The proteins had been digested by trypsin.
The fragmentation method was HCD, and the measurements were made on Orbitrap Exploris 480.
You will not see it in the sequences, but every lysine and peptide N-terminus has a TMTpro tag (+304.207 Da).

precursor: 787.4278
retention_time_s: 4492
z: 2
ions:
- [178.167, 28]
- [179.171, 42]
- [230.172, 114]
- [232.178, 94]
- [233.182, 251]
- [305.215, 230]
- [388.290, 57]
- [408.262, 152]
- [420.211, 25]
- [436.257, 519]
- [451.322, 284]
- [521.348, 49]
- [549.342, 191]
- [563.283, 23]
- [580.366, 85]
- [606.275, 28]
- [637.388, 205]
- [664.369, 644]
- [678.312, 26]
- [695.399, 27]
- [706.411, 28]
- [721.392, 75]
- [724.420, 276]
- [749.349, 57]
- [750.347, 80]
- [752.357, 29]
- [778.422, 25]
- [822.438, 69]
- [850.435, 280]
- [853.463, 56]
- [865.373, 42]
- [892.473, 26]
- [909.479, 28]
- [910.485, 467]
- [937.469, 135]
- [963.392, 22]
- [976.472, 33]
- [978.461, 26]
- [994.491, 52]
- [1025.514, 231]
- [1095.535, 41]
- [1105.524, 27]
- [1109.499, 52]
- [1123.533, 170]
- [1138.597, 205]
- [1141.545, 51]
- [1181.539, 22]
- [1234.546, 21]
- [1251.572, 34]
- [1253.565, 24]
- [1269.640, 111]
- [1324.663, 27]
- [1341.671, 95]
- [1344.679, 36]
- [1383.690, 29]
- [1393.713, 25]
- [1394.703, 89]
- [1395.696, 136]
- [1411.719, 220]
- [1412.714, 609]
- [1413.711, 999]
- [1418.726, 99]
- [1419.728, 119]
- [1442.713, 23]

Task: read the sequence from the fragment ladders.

For the precursor at m/z 787.4278 in charge state 2+, the neutral mass is 1572.841 Da.

y ions, from the C-terminus, starting at water plus a proton (19.018):
y1 451.322: +432.304 = K(+304.21)
y2 580.366: +129.044 = E
y3 637.388: +57.022 = G
y4 724.420: +87.032 = S
y5 853.463: +129.043 = E
y6 910.485: +57.022 = G
y7 1025.514: +115.029 = D
y8 1138.597: +113.083 = L/I
The gap from the last y ion to the whole peptide (MH+) is 435.25, which corresponds to M with the terminal +304.21

Start at 1.007 (a proton) and follow the b series from the N-terminus:
b1 436.257: +435.250 = M with the terminal +304.21
b2 549.342: +113.085 = L/I
b3 664.369: +115.027 = D
b4 721.392: +57.023 = G
b5 850.435: +129.043 = E
b6 937.469: +87.034 = S
b7 994.491: +57.022 = G
b8 1123.533: +129.042 = E
Remainder from the last b ion to MH+ minus water: 432.30 = K(+304.21)

We match the spectrum to MIDGESGEK, calculated mass 1572.831 Da. Note that the steps do not separate L from I.

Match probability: 99%
Assignments: 305.215 cleaved tag, 408.262 a1, 436.257 b1, 451.322 y1, 521.348 a2, 549.342 b2, 580.366 y2, 637.388 y3, 664.369 b3, 706.411 y4-H2O, 721.392 b4, 724.420 y4, 778.422 p-H2O^2, 822.438 a5, 850.435 b5, 853.463 y5, 892.473 y6-H2O, 910.485 y6, 937.469 b6, 976.472 b7-H2O, 994.491 b7, 1025.514 y7, 1095.535 a8, 1105.524 b8-H2O, 1123.533 b8, 1138.597 y8